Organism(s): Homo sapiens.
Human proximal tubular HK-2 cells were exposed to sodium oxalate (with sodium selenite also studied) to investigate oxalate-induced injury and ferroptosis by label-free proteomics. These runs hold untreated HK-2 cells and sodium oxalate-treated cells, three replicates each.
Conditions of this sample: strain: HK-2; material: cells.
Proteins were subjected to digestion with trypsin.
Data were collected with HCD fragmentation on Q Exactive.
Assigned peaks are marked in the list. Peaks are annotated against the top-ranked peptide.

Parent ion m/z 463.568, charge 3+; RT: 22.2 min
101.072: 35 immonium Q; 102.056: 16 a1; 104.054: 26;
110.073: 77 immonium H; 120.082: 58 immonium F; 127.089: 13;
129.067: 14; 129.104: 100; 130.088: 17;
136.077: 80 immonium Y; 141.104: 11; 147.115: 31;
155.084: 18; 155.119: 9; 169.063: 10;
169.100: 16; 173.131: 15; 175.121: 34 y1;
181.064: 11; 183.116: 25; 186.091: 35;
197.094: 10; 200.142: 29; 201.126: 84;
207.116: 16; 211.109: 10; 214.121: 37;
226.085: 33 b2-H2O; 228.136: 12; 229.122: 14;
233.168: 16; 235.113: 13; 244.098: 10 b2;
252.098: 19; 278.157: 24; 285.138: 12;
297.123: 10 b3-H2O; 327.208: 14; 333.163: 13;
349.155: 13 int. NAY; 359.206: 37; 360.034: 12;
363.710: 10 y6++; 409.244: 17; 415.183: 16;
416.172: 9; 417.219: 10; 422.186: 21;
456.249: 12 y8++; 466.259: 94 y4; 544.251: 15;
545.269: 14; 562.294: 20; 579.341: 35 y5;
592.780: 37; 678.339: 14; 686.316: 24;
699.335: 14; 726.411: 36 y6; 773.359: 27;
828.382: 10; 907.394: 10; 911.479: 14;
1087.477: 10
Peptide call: ENAYGQFIGPHR - 99%
Mods: none | Molecular formula: C62H89N19O18 | Calculated monoisotopic mass: 1387.6633 Da | Matched intensity: 36% | Cleavages seen: 6 of 11